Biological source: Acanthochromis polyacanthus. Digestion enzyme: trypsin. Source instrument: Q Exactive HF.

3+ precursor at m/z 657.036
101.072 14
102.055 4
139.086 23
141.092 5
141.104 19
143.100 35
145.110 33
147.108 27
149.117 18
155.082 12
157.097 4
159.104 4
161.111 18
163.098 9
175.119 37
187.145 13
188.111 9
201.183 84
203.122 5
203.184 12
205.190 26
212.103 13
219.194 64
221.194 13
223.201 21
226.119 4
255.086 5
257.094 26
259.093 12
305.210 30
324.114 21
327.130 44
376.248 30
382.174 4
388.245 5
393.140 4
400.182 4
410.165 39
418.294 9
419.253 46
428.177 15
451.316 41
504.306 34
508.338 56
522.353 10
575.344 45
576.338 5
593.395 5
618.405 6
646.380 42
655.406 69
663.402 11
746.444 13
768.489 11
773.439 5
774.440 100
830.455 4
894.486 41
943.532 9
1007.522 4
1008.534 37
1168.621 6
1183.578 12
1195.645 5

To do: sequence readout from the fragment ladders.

The precursor at m/z 657.036, charge 3+, has a neutral mass of 1968.086 Da.

For the y series, read from the C-terminus and start from water plus a proton (19.018):
y1 451.316: +432.298 = K(+304.21)
y2 508.338: +57.022 = G
y3 655.406: +147.068 = F
y4 768.489: +113.083 = L/I
From: last y ion; to: whole peptide (MH+); difference: 1200.60 = a gap of unknown composition

Series: b; read from: N-terminus; start: a proton (1.007):
b1 376.248: +375.241 = A with the terminal +304.21
b2 504.306: +128.058 = Q
b3 575.344: +71.038 = A
b4 646.380: +71.036 = A
b5 774.440: +128.060 = Q

b 774.440 plus y 768.489 differs from the neutral mass plus two protons by 427.17 = a gap of unknown composition

The steps fix [iTRAQ8plex]-AQAAQ<427.17>LFGK[iTRAQ8plex], where a mass stands for residues that they leave open. Read L as L or I.

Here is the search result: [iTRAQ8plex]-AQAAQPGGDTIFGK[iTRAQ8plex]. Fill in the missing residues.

PGGDT weighs 427.170, for the gap of 427.17.
Its calculated mass is 1968.089 Da, and the precursor gives 1968.086.

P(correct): 0.99
Fragment annotation: 101.072 is imm. Q, 212.103 is internal PGG, 305.210 is whole tag, 327.130 is internal PGGD, 376.248 is b1, 428.177 is internal PGGDT, 451.316 is y1, 504.306 is b2, 508.338 is y2, 575.344 is b3, 646.380 is b4, 655.406 is y3, 746.444 is a5, 768.489 is y4, 774.440 is b5